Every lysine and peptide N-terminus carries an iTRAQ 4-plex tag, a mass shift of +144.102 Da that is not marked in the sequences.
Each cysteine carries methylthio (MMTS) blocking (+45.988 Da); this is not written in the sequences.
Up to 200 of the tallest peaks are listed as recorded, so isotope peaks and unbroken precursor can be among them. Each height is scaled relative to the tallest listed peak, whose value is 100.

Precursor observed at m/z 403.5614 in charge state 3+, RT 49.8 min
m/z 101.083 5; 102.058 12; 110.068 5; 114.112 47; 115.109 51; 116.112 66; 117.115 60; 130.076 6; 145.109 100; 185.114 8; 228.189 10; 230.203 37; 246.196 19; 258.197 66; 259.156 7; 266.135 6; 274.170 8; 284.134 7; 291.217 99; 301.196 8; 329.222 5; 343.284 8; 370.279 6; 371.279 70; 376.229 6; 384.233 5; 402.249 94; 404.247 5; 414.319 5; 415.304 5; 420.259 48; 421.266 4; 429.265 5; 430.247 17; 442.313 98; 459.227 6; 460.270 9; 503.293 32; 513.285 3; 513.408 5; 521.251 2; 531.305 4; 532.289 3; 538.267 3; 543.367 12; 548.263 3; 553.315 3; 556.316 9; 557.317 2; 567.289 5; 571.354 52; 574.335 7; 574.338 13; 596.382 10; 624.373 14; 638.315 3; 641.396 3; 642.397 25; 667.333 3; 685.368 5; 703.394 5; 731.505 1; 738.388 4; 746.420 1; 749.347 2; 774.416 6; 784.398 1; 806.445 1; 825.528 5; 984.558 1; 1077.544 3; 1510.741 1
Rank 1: IIAEAM[+15.9949]EK
Confidence: 99%
Modifications: oxidation on M6
Calculated monoisotopic mass: 1207.6726 Da
Matched peaks:
291.22: y1 +K
420.26: y2 +E
567.29: y3 +M[+15.9949]
258.20: b1 +I
371.28: b2 +I
442.31: b3 +A
571.35: b4 +E
642.40: b5 +A
402.25: y2-H2O
503.29: y3-CH4SO
574.34: y4-CH4SO
774.42: y6-CH4SO
624.37: b5-H2O
230.20: a1
343.28: a2
414.32: a3
543.37: a4
145.11: cleaved tag
114.11: reporter ion
115.11: reporter ion
116.11: reporter ion
117.12: reporter ion
421.27: y2 M+1

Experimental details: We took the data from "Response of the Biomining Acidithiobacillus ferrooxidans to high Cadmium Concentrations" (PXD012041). Sample from Acidithiobacillus ferrooxidans ATCC 53993. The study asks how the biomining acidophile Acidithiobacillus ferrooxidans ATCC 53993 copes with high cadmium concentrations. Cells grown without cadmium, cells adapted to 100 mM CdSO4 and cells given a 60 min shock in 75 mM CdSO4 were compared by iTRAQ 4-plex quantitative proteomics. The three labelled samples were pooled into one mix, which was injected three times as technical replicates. Experimental condition: strain: ATCC 53993; material: cells; itraq mix: control (114), adapted to 100 mM CdSO4 (115), 60 min shock in 75 mM CdSO4 (116). Protease used: trypsin. MS/MS acquired on TripleTOF 5600.